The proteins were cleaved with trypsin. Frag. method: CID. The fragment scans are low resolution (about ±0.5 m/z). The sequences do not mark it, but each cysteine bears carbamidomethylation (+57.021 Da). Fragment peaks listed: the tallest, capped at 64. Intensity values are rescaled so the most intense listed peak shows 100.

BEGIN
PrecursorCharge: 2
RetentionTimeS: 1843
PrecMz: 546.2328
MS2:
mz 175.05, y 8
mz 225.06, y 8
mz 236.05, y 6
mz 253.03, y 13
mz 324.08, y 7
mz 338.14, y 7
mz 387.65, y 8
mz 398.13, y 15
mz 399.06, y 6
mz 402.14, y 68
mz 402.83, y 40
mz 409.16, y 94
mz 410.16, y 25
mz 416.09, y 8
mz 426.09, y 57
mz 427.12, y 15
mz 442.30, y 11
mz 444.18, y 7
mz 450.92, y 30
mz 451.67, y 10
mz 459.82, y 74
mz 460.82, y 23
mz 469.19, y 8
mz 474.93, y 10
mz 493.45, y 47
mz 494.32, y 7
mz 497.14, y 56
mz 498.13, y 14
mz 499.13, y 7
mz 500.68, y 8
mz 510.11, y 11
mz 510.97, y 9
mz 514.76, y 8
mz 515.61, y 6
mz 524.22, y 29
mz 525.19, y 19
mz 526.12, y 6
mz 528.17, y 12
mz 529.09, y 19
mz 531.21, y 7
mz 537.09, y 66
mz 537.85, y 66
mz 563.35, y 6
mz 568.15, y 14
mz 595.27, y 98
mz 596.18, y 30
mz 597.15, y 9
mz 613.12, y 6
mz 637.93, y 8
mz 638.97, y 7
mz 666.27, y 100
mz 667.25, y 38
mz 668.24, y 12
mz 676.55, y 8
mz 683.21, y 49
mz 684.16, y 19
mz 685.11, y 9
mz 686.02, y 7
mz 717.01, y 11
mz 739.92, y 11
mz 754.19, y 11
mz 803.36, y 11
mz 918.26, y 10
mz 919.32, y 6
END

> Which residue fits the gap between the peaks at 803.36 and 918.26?
For a gap of 114.90, the match is aspartate (D), with residue mass 115.03.

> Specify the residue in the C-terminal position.
Arginine, i.e. R.

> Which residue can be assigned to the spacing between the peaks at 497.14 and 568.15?
Between the peaks lies a gap of 71.01, matching alanine (A), for which the residue mass is 71.04.

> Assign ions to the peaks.
* 175.05 = y1
* 338.14 = y2
* 398.13 = a3
* 402.14 = y7^2
* 409.16 = y3
* 410.16 = y3 M+1
* 426.09 = b3
* 427.12 = b3 M+1
* 459.82 = y8^2
* 469.19 = a4
* 497.14 = b4
* 498.13 = b4 M+1
* 524.22 = y4
* 537.09 = p-H2O^2
* 568.15 = b5
* 595.27 = y5
* 596.18 = y5 M+1
* 666.27 = y6
* 667.25 = y6 M+1
* 683.21 = b6
* 684.16 = b6 M+1
* 754.19 = b7
* 803.36 = y7
* 918.26 = y8
* 919.32 = y8 M+1

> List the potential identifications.
1) [+42.0106]-MDHAADAYR [99%]

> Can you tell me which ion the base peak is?
That peak, m/z 666.27, is y6: the last 6 residues (AADAYR), charge 1+.